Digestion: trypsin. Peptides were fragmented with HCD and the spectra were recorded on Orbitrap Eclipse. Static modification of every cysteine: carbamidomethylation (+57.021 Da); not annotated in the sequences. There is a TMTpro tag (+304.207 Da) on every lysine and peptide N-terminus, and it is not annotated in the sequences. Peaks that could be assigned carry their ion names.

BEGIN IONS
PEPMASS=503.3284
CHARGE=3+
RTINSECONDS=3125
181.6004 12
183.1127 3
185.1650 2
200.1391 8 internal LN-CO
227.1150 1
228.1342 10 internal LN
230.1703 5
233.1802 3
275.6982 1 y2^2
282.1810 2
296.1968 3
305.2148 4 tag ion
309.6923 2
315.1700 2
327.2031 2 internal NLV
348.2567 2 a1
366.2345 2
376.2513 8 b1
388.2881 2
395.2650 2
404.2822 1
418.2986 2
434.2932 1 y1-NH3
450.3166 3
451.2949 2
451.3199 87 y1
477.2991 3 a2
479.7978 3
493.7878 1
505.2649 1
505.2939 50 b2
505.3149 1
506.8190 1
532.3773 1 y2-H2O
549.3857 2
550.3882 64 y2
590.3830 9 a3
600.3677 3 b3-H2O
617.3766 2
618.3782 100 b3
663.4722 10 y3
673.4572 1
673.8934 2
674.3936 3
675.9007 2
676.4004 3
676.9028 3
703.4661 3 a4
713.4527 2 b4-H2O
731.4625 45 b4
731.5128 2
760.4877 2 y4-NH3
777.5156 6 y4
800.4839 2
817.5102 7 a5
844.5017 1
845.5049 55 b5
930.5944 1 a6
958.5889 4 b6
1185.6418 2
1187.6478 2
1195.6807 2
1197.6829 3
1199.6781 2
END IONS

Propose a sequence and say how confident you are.
AEILNLVK
Reliability: near certain

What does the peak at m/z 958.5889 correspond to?
m/z 958.5889 is due to b6, that is, the first 6 residues (AEILNL), charge 1+.

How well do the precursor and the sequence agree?
Theoretical m/z = 503.3283, thus error = +0.2 ppm.

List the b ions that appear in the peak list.
b1, b2, b3, b4, b5 and b6.